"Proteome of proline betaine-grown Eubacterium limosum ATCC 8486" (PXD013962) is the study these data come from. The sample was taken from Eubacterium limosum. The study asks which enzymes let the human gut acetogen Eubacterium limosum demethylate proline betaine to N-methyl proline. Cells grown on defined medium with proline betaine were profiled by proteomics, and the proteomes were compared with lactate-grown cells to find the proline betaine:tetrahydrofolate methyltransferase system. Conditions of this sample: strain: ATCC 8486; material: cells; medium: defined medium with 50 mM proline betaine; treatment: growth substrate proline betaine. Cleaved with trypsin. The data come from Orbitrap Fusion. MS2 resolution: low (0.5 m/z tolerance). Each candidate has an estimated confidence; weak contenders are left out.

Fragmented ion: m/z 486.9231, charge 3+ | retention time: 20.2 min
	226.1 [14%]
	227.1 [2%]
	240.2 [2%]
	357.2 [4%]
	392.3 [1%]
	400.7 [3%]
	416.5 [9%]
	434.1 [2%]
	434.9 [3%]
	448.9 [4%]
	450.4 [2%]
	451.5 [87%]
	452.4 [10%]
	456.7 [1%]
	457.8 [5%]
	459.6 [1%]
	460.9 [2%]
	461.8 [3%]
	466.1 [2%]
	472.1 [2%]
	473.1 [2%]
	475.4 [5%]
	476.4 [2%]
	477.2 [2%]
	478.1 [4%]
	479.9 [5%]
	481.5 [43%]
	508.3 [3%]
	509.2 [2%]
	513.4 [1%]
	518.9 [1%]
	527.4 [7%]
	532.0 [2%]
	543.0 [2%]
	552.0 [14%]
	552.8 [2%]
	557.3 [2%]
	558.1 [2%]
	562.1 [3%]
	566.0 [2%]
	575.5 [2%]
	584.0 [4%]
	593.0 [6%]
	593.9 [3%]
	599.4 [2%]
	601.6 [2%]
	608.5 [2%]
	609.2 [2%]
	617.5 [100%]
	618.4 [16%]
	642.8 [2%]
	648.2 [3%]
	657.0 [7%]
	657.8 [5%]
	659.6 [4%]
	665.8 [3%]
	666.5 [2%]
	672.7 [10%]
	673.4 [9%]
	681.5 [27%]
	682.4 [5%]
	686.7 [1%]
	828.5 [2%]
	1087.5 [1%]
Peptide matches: {"PQMSTVRPGVMQK": "99%"}
Mods: none | Monoisotopic mass: 1457.7483 Da | Precursor error: -0.6 ppm | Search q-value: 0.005 | From protein: Electron transfer flavoprotein subunit alpha (B2M23_01170, A0A0U3GD27) | Location: 159-171 | Taxon: Eubacterium limosum
Peak annotations:
659.6  y6
457.8  y8(2+) +VR
508.3  y9(2+) +T
552.0  y10(2+) +S
617.5  y11(2+) +M
681.5  y12(2+) +Q
226.1  b2 +PQ
357.2  b3 +M
400.7  b7(2+)
593.0  b11(2+)
657.0  b12(2+) +Q
672.7  y12-H2O(2+)